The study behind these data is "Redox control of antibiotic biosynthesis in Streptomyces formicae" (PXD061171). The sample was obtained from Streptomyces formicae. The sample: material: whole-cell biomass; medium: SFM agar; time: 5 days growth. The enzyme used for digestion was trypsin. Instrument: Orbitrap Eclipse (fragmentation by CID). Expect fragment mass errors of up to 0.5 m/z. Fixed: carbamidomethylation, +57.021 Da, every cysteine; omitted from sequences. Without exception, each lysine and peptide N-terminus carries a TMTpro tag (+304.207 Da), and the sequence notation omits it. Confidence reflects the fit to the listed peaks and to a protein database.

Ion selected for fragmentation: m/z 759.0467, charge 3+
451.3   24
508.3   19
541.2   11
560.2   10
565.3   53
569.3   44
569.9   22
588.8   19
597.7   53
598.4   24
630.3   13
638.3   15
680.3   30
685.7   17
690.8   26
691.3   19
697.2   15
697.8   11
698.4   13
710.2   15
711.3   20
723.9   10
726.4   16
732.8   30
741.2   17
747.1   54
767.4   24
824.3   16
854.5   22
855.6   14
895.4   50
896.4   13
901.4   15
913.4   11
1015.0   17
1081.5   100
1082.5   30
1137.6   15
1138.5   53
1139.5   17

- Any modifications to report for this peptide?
  No, nothing to report.

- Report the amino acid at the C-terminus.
  Lysine, symbol K.

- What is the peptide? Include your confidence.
  AFDGEAWGPWSSDGGK
Estimated probability: 0.99
Competing matches: none close

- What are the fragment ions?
  451.3 = y1 | 508.3 = y2 | 565.3 = y3 | 680.3 = y4 | 767.4 = y5 | 854.5 = y6 | 1137.6 = y8 | 569.3 = y8(2+) | 597.7 = y9(2+) | 690.8 = y10(2+) | 726.4 = y11(2+) | 638.3 = b3 | 824.3 = b5 | 895.4 = b6 | 1081.5 = b7 | 1138.5 = b8 | 711.3 = b10(2+) | 913.4 = b15(2+) | 588.8 = y9-18(2+) | 855.6 = y6 isotope | 896.4 = b6 isotope | 1082.5 = b7 isotope | 1139.5 = b8 isotope